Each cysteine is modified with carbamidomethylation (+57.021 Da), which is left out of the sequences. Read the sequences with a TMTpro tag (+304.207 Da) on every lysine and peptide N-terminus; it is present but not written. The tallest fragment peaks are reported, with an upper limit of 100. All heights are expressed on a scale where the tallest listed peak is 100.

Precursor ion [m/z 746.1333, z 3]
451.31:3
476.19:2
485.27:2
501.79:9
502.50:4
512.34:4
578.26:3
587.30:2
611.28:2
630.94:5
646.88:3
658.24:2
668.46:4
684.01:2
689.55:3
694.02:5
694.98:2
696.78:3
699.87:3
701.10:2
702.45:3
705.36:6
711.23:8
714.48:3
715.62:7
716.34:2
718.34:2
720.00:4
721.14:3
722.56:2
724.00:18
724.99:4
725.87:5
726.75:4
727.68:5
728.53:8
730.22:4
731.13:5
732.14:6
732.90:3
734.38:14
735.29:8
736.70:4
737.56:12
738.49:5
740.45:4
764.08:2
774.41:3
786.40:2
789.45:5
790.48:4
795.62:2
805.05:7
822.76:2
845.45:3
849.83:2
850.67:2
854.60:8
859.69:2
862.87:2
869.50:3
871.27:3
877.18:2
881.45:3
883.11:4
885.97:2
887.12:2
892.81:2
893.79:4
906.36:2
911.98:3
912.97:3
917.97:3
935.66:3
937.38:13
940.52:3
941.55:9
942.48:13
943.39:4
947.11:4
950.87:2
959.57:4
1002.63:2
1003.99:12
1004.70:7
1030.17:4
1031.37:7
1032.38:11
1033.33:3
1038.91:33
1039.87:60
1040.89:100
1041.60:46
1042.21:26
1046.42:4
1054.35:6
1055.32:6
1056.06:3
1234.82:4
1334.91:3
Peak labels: y1 +K = 451.31 | y4 +PQL = 789.45 | y6 +GR = 1002.63 | y6 2+ = 501.79 | b1 +K = 737.56 | b4 +LGP = 1004.70 | b6 +TE = 1234.82 | b1 isotope = 738.49
ID: KLGPTEGRPQLK, highly likely
Modifications: only the fixed ones; Calculated mass: 2235.3885 Da; Mass error: -4.6 ppm; Intensity explained: 7%; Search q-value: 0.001; Taxon: Homo sapiens

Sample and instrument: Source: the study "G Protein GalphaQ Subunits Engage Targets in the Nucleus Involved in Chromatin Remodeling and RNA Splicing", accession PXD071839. The biological material was derived from Homo sapiens. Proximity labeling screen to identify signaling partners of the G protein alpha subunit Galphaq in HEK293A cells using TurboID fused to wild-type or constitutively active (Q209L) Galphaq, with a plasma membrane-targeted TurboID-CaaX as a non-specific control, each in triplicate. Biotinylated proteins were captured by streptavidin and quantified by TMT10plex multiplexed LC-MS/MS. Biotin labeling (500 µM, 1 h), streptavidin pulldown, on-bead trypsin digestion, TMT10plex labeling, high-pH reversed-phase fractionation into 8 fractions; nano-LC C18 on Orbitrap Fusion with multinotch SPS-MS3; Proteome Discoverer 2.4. Sample details: strain: HEK293A; material: cells; extract: streptavidin pulldown of biotinylated proteins; multiplexed conditions: Galphaq(Q209L)-TurboID, Galphaq(wild type)-TurboID, TurboID-CaaX control. Protease for the digest: trypsin. These are CID spectra acquired on Orbitrap Fusion. Low-resolution MS/MS; allow 0.5 m/z on fragment masses.